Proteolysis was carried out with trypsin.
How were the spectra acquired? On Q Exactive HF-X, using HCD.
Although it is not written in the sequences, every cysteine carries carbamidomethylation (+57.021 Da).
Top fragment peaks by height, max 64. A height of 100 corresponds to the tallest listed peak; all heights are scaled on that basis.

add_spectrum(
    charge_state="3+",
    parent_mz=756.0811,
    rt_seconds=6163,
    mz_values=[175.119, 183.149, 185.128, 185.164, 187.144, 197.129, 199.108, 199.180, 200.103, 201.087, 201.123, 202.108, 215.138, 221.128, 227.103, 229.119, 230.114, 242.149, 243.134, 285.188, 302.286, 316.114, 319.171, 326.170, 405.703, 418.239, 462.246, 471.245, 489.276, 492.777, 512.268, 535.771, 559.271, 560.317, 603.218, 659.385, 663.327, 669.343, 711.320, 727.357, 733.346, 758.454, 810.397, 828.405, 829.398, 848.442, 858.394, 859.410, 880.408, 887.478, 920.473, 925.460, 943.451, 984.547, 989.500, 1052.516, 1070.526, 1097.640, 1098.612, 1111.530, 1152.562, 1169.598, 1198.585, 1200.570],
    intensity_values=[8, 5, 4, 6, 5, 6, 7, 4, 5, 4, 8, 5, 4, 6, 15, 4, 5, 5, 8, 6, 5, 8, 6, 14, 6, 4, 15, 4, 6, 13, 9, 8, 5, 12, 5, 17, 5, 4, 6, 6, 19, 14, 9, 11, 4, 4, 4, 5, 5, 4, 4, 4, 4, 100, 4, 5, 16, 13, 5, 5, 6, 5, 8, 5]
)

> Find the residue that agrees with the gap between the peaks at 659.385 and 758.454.
Gap of 99.069 observed, consistent with residue mass 99.068 for valine (V).

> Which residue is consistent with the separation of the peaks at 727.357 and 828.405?
The two peaks differ by 101.048; this matches threonine (T), residue mass 101.048.

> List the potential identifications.
QLDTTPATIEVLPEVVAAVSGR
Match probability: 98%

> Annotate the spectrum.
175.119	y1
187.144	internal-TI-CO
197.129	internal-TI-H2O
199.108	internal-TP
201.123	internal-LD-CO
215.138	internal-TI
227.103	internal-PE
229.119	internal-LD
242.149	b2
243.134	internal-IE
319.171	y3
326.170	internal-PEV
418.239	y4
489.276	y5
492.777	y10²⁺
512.268	internal-PATIE
559.271	b5
560.317	y6
659.385	y7
727.357	b7
758.454	y8
810.397	b8-H2O
828.405	b8
887.478	y9
984.547	y10
1052.516	b10-H2O
1070.526	b10
1097.640	y11
1152.562	b11-NH3
1169.598	b11

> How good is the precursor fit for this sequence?
Theory gives m/z 756.0812; the error is then -0.1 ppm.